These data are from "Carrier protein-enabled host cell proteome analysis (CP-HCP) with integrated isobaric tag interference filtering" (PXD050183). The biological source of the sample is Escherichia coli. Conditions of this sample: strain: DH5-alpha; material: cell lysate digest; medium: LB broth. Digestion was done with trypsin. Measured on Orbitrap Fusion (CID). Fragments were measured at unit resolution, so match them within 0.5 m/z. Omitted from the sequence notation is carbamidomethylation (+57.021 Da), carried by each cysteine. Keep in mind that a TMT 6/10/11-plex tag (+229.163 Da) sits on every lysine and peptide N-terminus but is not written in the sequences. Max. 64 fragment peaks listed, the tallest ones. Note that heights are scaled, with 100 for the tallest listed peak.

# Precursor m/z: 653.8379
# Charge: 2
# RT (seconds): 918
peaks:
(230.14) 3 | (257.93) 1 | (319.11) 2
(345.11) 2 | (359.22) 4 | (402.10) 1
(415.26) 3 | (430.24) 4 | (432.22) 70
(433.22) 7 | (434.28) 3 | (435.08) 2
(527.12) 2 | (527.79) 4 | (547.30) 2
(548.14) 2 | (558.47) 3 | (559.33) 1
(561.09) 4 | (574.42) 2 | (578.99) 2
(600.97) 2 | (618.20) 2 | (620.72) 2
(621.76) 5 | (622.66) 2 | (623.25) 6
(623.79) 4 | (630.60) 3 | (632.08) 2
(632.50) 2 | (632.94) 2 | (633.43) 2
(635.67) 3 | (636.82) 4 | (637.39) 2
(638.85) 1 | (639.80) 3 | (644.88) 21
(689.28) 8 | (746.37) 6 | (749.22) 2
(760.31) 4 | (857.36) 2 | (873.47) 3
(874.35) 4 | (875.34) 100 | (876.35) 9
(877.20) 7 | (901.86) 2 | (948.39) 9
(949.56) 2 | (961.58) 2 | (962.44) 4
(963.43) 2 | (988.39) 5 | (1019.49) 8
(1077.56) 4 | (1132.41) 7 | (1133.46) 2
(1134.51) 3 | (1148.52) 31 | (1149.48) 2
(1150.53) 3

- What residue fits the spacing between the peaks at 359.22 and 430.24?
  The step is 71.02; alanine (A) has residue mass 71.04 and matches it.

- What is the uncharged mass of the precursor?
  Take the m/z, subtract 1.00728, multiply what remains by 2, and you get 1305.661 Da.

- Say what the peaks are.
  345.11 (y3 +GIR), 432.22 (y4 +S), 547.30 (y5 +D), 618.20 (y6 +A), 746.37 (y7 +Q), 948.39 (y9 +AM), 359.22 (b1 +E), 430.24 (b2 +A), 561.09 (b3 +M), 689.28 (b4 +Q), 760.31 (b5 +A), 875.34 (b6 +D), 962.44 (b7 +S), 1019.49 (b8 +G), 1132.41 (b9 +I), 415.26 (y4-NH3), 857.36 (b6-H2O), 644.88 (p-H2O^2), 433.22 (y4 13C), 876.35 (b6 13C), 949.56 (y9 13C), 963.43 (b7 13C), 1133.46 (b9 13C)

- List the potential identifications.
  EAMQADSGIR
How sure: almost certain, 99%

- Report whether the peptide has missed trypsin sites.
  It has none.

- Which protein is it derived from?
  Glycerol kinase (glpK, P0A6F4), residues 394 to 403.

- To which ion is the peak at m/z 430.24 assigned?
  Assignment for m/z 430.24: b2, i.e. the first 2 residues (EA), charge 1+.